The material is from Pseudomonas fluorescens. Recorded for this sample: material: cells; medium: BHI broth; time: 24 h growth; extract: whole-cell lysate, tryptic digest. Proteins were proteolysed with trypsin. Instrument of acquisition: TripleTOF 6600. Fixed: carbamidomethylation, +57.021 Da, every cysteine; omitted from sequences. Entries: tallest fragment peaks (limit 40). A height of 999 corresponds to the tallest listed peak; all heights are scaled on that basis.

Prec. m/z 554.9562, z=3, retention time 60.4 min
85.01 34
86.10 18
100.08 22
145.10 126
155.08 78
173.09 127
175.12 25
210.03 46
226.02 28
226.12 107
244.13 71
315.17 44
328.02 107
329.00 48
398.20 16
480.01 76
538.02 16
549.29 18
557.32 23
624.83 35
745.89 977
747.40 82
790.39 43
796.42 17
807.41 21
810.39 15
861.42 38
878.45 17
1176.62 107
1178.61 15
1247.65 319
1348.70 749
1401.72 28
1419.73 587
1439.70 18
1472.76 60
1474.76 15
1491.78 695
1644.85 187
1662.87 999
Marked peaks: y1 (175.12) | y6 (807.41) | y7 (878.45) | y10 (1176.62) | y11 (1247.65) | y12 (1348.70) | y13 (1419.73) | y14^2 (745.89) | y15^2 (796.42) | b2 (173.09) | b3 (244.13) | b4 (315.17) | y6-17 (790.39) | y7-17 (861.42) | y13-18 (1401.72) | y14-18 (1472.76) | b2-18 (155.08) | b3-18 (226.12) | b5-18 (398.20) | a2 (145.10) | parent-17^3 (549.29) | parent (1662.87) | imm. L/I (86.10)
Suggested sequence: ATAATAANLAAFEERR
Conf.: confident, 99%
Competing matches: n/a
Mass error: -1.1 ppm
Intensity explained: 76%
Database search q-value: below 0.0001
From protein: Large ribosomal subunit protein bL9 (rplI, Q3KIX5)
Residues: 36-51
Organism: Pseudomonas fluorescens
Measured neutral mass: 1661.847 Da
Order not shown by the fragments: A7-L9, A11-R15